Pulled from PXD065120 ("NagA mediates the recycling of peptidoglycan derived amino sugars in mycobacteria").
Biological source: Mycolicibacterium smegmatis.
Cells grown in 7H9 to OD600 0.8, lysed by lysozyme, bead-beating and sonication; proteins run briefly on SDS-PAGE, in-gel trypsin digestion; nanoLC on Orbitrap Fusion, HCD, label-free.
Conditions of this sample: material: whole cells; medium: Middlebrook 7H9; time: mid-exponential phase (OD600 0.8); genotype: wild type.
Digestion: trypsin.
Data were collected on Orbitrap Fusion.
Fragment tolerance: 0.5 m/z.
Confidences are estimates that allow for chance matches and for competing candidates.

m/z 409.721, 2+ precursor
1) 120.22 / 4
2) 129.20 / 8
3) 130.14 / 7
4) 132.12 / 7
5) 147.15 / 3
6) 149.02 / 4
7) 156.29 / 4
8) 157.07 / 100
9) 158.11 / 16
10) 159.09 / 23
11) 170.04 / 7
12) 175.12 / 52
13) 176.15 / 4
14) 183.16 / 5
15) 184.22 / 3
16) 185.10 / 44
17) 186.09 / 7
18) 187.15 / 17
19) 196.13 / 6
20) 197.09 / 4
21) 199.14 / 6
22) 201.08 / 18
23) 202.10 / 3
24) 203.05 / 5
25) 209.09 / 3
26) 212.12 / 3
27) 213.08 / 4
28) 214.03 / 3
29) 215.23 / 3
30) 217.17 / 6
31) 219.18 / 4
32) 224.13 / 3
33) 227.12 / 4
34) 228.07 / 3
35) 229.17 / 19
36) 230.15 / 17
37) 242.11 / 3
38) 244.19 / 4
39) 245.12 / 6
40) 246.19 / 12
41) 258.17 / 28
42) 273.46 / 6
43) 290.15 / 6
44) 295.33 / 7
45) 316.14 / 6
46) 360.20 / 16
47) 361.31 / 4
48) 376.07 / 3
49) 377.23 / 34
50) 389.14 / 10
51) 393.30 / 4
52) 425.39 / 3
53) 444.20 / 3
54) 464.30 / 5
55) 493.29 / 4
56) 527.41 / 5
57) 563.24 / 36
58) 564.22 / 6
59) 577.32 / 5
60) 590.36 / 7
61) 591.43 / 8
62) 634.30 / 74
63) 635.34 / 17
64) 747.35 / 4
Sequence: ALAWMAR
Estimated confidence: 99%
Next best: n/a
Mods: none
Chemical formula: C37H59N11O8S
Cleavages seen: 6 of 6
Protein match: UDP-N-acetylmuramoyl-tripeptide--D-alanyl-D-alanine ligase (murF, I7FPE5)
Observed mass: 817.427 Da
Fragment matches: 175.12 (y1) | 246.19 (y2) | 377.23 (y3) | 563.24 (y4) | 634.30 (y5) | 747.35 (y6) | 185.10 (b2) | 229.17 (y2-NH3) | 360.20 (y3-NH3) | 157.07 (a2 or y1-H2O) | 159.09 (immonium W) | 361.31 (y3-NH3 isotope) | 564.22 (y4 isotope) | 635.34 (y5 isotope)